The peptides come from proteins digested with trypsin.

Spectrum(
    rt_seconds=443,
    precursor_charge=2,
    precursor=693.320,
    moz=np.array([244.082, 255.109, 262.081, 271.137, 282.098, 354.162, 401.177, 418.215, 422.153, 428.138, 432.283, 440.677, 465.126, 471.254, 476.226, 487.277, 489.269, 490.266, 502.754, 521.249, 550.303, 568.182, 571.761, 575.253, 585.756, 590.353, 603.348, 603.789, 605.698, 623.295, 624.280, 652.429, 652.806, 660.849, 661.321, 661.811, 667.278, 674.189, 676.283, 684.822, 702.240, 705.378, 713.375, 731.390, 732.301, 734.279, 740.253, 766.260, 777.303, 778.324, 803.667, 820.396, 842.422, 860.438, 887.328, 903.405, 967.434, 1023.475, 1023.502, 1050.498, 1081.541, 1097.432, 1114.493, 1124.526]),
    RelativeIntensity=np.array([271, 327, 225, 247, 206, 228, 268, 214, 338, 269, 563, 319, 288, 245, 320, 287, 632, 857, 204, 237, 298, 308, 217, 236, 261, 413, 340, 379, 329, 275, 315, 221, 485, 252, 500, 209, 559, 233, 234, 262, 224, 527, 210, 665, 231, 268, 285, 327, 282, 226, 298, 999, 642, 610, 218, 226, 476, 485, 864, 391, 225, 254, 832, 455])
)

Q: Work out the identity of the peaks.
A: 489.269 -> y4 | 731.390 -> y6 | 860.438 -> y7 | 1023.502 -> y8 | 1124.526 -> y9 | 262.081 -> b2 | 471.254 -> y4-H2O | 713.375 -> y6-H2O | 842.422 -> y7-H2O | 766.260 -> b6-H2O | 661.321 -> precursor-CH4SO 2+ | 422.153 -> int YEE

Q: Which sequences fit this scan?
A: NM[Oxidation]TYEEIENVK (0.99)

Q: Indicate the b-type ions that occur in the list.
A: b2.